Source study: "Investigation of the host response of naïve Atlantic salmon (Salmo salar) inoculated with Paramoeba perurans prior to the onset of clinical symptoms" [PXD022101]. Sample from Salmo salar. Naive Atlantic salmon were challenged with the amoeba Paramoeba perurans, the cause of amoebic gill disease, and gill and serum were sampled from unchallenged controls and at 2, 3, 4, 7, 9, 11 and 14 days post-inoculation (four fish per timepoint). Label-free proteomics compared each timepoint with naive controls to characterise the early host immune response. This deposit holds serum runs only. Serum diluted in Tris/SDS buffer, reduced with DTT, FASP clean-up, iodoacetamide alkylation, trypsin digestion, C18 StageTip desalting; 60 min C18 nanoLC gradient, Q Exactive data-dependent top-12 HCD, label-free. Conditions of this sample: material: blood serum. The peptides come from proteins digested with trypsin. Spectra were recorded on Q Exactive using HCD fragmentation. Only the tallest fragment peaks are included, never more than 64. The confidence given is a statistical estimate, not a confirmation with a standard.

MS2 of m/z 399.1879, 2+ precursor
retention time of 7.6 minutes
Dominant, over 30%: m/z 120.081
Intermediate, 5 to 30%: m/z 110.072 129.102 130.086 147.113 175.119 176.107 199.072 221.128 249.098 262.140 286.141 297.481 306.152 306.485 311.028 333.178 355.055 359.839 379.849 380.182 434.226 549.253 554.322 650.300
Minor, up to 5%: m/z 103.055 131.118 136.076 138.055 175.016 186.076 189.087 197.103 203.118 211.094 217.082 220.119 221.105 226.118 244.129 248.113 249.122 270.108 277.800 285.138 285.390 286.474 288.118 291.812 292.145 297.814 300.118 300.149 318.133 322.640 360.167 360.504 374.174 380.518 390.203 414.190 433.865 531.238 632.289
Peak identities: imm(F) (120.081); y1-H2O (129.102); y1-NH3 (130.086); y1 (147.113); int(TD-CO) (189.087); int(TD-H2O) (199.072); int(TD) (217.082); a2 (221.128); y2-H2O (244.129); b2 (249.122); y2 (262.140); int(DTA-H2O) (270.108); int(DTA) (288.118); int(TDT-H2O) (300.118); int(TDT) (318.133); y3 (333.178); y4 (434.226); y5-H2O (531.238); y5 (549.253); y6-H2O (632.289); y6 (650.300)
Peptide call: FTDTADK
Estimated confidence: high, 99%
Close rivals: none
Elemental formula: C34H52N8O14 | Mass error: +1.2 ppm | Intensity explained: 54% | From protein: C3/C5 convertase (LOC106602980, A0A1S3RH23) | Position in protein: 525-531 | Observed mass: 796.361 Da | Order not fixed by the main ion series: none